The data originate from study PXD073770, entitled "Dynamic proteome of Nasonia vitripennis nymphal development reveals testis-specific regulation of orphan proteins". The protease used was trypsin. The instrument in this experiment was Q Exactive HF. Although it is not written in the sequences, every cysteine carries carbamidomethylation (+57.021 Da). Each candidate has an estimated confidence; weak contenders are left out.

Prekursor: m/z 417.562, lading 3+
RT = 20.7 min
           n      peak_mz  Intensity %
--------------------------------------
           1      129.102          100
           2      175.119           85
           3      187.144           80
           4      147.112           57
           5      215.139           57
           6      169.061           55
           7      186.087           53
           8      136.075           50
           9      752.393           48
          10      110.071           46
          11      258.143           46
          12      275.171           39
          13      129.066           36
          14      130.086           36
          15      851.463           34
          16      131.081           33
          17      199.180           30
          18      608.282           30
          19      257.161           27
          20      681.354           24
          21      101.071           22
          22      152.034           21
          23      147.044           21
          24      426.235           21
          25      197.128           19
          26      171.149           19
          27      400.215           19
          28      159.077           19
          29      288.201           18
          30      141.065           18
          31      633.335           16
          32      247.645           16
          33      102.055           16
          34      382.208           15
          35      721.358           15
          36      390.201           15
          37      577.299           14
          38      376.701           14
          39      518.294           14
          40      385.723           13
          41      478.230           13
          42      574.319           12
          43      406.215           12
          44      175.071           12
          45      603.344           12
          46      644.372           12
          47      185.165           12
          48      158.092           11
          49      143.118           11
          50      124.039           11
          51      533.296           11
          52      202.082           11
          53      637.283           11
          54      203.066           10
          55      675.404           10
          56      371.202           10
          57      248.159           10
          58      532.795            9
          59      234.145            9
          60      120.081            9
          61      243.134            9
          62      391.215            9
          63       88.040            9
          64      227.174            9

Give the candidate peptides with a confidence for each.
GQTLVAYKDQK
Assignment confidence: very high
Alternatives: nothing close

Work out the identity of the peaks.
129.102 y1-H2O, 147.112 y1, 169.061 b2-NH3, 186.087 b2, 136.075 imm(Y), 752.393 y6, 258.143 y2-NH3, 275.171 y2, 130.086 y1-NH3, 851.463 y7, 257.161 y2-H2O, 681.354 y5, 101.071 imm(Q), 426.235 y7²⁺, 400.215 b4, 382.208 b4-H2O, 390.201 y3, 376.701 y6²⁺, 518.294 y4, 478.230 int AYKD, 158.092 a2, 533.296 y9²⁺, 88.040 imm(D)